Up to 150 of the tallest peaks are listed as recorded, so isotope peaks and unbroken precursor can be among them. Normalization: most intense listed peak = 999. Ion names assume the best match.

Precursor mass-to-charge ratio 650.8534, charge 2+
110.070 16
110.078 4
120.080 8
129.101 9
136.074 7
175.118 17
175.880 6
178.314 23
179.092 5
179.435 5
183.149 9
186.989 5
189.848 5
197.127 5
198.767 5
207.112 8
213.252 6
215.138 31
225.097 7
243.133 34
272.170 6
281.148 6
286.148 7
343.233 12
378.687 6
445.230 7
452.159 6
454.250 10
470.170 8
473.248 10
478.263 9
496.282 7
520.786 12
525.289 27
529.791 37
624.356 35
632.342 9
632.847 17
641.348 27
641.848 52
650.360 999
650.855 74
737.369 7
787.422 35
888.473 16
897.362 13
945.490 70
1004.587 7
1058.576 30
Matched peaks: 175.12 y1 +R, 454.25 y4 +AHA, 525.29 y5 +A, 624.36 y6 +V, 787.42 y7 +Y, 888.47 y8 +T, 945.49 y9 +G, 473.25 y9^2, 1058.58 y10 +L, 529.79 y10^2, 243.13 b2 +EL, 520.79 y10-H2O^2, 496.28 b5-H2O, 215.14 a2, 641.85 precursor-H2O^2, 650.86 precursor^2, 110.07 H immonium, 136.07 Y immonium
Assignment: ELLGTYVAAHAR [99%]
PTMs: none
Formula: C58H93N17O17
Calculated monoisotopic mass: 1299.6935 Da
Precursor mass error: -1.0 ppm
Cleavages seen: 8 of 11
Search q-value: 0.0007
Order taken from the database: E1-L2, A9-A11

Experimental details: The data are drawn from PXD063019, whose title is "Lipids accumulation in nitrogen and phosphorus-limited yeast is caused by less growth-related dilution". The study covers Yarrowia lipolytica and Rhodotorula toruloides. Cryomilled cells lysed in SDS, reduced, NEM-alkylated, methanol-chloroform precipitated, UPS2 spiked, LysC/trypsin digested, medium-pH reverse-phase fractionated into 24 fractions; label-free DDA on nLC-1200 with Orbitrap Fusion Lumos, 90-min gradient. Recorded for this sample: strain: IFO0880; material: cells; method: label-free data-dependent acquisition, Orbitrap Fusion Lumos. The digestion used trypsin. Tandem mass spectra were obtained by HCD.